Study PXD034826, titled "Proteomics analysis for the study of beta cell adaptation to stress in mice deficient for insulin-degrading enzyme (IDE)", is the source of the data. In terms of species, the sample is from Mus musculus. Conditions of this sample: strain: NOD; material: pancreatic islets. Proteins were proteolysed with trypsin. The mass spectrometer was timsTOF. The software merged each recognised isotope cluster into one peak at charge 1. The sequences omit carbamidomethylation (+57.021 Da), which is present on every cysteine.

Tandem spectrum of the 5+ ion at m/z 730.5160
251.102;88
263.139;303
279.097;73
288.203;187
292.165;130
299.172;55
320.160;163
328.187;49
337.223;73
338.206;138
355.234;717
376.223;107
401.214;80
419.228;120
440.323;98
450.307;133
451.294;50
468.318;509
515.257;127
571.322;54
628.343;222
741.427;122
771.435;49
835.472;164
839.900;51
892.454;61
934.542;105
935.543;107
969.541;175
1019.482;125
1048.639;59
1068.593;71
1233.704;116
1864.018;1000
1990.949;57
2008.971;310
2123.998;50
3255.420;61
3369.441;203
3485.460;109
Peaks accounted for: 2008.971 is y17+ | 628.343 is y5+ | 969.541 is y8+ | 515.257 is y4+ | 741.427 is y6+ | 3485.460 is y29+ | 251.102 is a2+ | 401.214 is y3+ | 279.097 is b2+ | 1068.593 is y9+ | 3255.420 is y27+ | 1990.949 is y17-H2O+ | 2123.998 is y18+ | 328.187 is internal VDL
Match: YDDSQDHFCELDDERSPAAQYVDLLLNPER + a calcium ion in place of two protons (+37.947 Da) (site open) (possible, 40%)